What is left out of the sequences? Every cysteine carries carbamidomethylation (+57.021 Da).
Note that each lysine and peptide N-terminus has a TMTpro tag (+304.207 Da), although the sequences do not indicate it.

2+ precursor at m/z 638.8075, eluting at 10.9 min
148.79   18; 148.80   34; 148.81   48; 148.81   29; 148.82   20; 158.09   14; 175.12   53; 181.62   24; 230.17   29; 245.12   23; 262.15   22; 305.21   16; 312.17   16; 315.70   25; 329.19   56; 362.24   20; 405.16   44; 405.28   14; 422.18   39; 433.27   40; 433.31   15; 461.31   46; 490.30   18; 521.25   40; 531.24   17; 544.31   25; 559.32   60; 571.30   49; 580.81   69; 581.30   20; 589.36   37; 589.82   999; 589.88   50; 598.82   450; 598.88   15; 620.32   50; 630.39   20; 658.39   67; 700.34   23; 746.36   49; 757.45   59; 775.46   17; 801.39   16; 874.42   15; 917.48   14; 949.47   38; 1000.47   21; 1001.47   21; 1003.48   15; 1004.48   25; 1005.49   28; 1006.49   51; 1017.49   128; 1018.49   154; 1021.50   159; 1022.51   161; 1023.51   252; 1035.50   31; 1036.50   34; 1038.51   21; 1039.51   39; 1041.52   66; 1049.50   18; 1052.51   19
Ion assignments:
y1 +R 175.12
y2 +S 262.15
y3 +C 422.18
y4 +V 521.25
y5 +V 620.32
b1 +Q 433.27
b2 +G 490.30
y1-NH3 158.09
y2-NH3 245.12
y3-NH3 405.16
y7-H3PO4 746.36
b3-H3PO4 559.32
b4-H3PO4 658.39
b5-H3PO4 757.45
b6-H3PO4 917.48
a1 405.28
p-H3PO4++ 589.82
intact tag 305.21
Candidate sequences:
  QGS[Phospho]VVCSR | 99%
Modifications: phosphorylation on S3
Elemental formula: C42[13C]7H87N14[15N]2O19PS
Precursor error: +2.9 ppm
Matched intensity: 39%
Bond coverage: 7 of 7
Protein: FERM domain-containing protein 8 (Frmd8, Q3UFK8)
Residues: 407-414
Species: Mus musculus
Measured neutral mass: 1275.600 Da

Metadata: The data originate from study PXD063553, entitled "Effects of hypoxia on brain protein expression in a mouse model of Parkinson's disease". Source organism: Mus musculus. Recorded for this sample: strain: C57BL/6J; material: substantia nigra; extract: phosphopeptide enrichment (Fe-NTA); method: TMTpro multiplex, Orbitrap LC-MS/MS; mixed conditions: alpha-synuclein monomer or preformed fibril injection, normoxia (21% oxygen) or hypoxia (11% oxygen). The enzyme used for digestion was trypsin. For these spectra the fragmentation method was HCD.